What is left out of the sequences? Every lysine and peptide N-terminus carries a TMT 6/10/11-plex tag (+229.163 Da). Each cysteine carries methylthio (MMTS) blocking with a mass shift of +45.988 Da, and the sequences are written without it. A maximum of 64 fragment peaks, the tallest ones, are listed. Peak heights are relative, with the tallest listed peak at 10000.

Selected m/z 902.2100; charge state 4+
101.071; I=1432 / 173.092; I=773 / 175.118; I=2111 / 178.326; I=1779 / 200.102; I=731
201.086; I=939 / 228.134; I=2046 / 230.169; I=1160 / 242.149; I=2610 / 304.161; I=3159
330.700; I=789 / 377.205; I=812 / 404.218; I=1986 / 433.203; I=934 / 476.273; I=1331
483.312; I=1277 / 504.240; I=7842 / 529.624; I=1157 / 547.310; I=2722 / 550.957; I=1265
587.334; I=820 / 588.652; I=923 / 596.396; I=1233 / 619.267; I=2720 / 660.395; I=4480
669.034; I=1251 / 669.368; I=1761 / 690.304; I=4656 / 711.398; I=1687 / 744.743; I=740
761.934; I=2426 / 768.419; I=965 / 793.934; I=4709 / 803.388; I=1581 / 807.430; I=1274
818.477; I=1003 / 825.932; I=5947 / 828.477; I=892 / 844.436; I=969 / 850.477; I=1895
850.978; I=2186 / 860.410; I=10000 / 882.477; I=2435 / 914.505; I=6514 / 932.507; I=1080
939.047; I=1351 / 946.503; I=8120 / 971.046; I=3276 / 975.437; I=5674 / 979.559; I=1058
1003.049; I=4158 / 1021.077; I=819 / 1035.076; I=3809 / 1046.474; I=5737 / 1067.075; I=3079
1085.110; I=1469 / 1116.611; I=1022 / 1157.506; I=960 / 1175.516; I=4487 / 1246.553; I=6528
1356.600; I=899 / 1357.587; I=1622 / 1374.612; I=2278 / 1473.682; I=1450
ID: M[+15.9949]VALM[+15.9949]QEKNDLQLQVQAEADGLADAEER
Assignment confidence: 99%
Mods: oxidation on M1 and oxidation on M5; Formula: C145[13C]8H255N39[15N]2O54S2; Calculated mass: 3604.8119 Da; Precursor error: -0.3 ppm; Bond coverage: 25 of 27; Protein: Myosin-4 (Myh4, Q5SX39)
Assigned peaks: 175.118 [y1], 304.161 [y2], 433.203 [y3], 504.240 [y4], 619.267 [y5], 690.304 [y6], 803.388 [y7], 860.410 [y8], 975.437 [y9], 1046.474 [y10], 1175.516 [y11], 1246.553 [y12], 1374.612 [y13], 1473.682 [y14], 377.205 [b1], 476.273 [b2], 547.310 [b3], 660.395 [b4], 807.430 [b5], 711.398 [b8^2], 768.419 [b9^2], 825.932 [b10^2], 882.477 [b11^2], 946.503 [b12^2], 1003.049 [b13^2], 1067.075 [b14^2], 1116.611 [b15^2], 1157.506 [y11-H2O], 1356.600 [y13-H2O], 1357.587 [y13-NH3], 483.312 [b3-CH4SO], 596.396 [b4-CH4SO], 173.092 [internal AE-CO], 200.102 [internal QA], 201.086 [internal AE], 228.134 [internal QV], 242.149 [internal LQ], 587.334 [internal KND], 101.071 [Imm-Q], 230.169 [tag ion]

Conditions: Sample origin: Mus musculus. Conditions of this sample: strain: C57BL/6J; material: quadriceps muscle; extract: TiO2 phosphopeptide enrichment (acetyl-lysine flow-through); sex: female; mixed groups: young, aged, aged + Corylin, pooled reference. Protease: trypsin. Acquired on Orbitrap Fusion Lumos.